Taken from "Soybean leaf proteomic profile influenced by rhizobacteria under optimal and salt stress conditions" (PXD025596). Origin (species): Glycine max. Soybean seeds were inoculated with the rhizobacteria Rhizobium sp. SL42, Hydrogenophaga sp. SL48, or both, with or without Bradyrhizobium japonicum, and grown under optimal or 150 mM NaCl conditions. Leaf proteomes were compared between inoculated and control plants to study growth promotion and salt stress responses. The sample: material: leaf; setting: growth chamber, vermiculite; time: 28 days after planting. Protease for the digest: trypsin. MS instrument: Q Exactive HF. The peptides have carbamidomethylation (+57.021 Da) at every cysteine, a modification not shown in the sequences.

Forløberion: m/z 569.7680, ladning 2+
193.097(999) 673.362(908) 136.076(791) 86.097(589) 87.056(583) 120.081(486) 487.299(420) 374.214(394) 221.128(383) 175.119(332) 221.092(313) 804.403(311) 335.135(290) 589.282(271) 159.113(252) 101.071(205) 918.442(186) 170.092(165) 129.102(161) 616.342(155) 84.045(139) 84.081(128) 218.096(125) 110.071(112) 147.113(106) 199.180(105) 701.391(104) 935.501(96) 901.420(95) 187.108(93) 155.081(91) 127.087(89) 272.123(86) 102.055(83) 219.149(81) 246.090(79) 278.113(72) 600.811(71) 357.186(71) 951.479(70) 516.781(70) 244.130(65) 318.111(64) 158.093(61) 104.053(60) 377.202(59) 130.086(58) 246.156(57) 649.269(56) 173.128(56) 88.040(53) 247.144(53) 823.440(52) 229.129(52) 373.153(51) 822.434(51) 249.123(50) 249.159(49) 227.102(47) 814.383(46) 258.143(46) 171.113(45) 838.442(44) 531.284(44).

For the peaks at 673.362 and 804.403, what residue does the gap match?
With a residue mass of 131.040, methionine (M) matches the gap of 131.041.

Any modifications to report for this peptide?
No modifications to list.

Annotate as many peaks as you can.
175.119 is y1 | 246.156 is y2 | 374.214 is y4 | 487.299 is y5 | 616.342 is y6 | 673.362 is y7 | 804.403 is y8 | 918.442 is y9 | 221.092 is b2 | 335.135 is b3 | 158.093 is y1-NH3 | 229.129 is y2-NH3 | 357.186 is y4-NH3 | 901.420 is y9-NH3 | 318.111 is b3-NH3 | 193.097 is a2 | 171.113 is int IG | 218.096 is int NM-CO | 246.090 is int NM | 278.113 is int YN | 84.045 is imm(E-H2O) | 86.097 is imm(L/I) | 87.056 is imm(N) | 102.055 is imm(E) | 104.053 is imm(M) | 136.076 is imm(Y)

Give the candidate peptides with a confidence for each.
GYNMGEIGAAR (prob. 99%)

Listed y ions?
y1, y2, y4, y5, y6, y7, y8 and y9.

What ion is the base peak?
That peak, m/z 193.097, is a2: the first 2 residues (GY), charge 1+, minus CO.

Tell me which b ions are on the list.
b2 and b3.